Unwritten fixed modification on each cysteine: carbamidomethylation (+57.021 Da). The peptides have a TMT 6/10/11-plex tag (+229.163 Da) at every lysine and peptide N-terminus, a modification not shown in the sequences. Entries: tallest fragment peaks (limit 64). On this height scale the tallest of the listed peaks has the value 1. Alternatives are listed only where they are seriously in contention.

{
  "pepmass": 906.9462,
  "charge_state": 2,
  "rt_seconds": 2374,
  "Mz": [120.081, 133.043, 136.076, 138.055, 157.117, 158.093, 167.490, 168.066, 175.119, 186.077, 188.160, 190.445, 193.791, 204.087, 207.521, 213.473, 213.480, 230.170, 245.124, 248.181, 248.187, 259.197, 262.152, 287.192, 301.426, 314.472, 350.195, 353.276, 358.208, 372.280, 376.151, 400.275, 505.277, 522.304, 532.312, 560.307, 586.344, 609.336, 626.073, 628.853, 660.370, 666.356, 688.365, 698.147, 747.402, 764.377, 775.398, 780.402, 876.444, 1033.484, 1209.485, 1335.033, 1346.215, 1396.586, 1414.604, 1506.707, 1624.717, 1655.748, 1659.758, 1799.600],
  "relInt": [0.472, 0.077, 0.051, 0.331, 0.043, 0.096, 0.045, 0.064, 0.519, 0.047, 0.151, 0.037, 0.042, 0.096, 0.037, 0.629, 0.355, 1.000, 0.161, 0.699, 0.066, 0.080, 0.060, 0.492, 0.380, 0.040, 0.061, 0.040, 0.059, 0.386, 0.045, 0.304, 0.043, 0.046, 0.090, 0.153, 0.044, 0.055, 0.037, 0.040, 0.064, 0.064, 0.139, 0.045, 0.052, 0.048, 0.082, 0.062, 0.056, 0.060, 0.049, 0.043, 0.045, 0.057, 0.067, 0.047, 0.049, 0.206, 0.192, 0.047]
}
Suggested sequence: GICQSEENGSFLSR (prob. 99%)
Calculated mass: 1811.8675 Da
Mass error: +5.7 ppm
Intensity explained: 52%
Observed mass: 1811.878 Da
Residues the ladder does not order: F11-L12
Fragment matches: 120.08 is F immonium | 133.04 is C(cam) immonium | 158.09 is y1-NH3 | 175.12 is y1 | 230.17 is whole tag | 245.12 is y2-NH3 | 259.20 is a1 | 262.15 is y2 | 287.19 is b1 | 358.21 is y3-NH3 | 372.28 is a2 | 400.28 is b2 | 505.28 is y4-NH3 | 522.30 is y4 | 532.31 is a3 | 560.31 is b3 | 609.34 is y5 | 660.37 is a4 | 666.36 is y6 | 688.37 is b4 | 747.40 is a5 | 775.40 is b5 | 780.40 is y7 | 1033.48 is b7 | 1396.59 is y12-NH3

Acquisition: Taxon: Mus musculus. Sample conditions: run type: fraction series; material: hippocampus; time: 12 months of age; extract: RIPA-insoluble fraction (8 M urea, 2% SDS); tmt mix: wild type and N40K transgenic; fraction: 36. Protein digestion was performed with trypsin. Instrument: Q Exactive HF (fragmentation by HCD).